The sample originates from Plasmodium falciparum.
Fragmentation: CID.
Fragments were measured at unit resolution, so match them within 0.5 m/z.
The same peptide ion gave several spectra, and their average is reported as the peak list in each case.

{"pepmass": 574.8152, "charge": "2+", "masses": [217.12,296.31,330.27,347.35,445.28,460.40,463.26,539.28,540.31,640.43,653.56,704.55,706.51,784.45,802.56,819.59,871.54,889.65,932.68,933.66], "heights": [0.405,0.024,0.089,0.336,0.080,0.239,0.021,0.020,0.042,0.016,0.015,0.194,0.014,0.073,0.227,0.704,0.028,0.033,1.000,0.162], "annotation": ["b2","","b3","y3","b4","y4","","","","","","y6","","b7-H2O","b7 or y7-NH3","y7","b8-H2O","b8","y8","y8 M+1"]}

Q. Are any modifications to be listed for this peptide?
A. Nope.

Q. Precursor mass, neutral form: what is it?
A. A neutral mass of 1147.616 Da follows from (m/z − 1.00728) × 2.

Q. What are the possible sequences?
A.
1. SEIDMLLSLK (secure, 99%)

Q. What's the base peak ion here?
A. mz=932.68; ion=y8; description=the last 8 residues (IDMLLSLK), charge 1+

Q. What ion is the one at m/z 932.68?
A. Ion y8 is the peak at m/z 932.68: the last 8 residues (IDMLLSLK), charge 1+.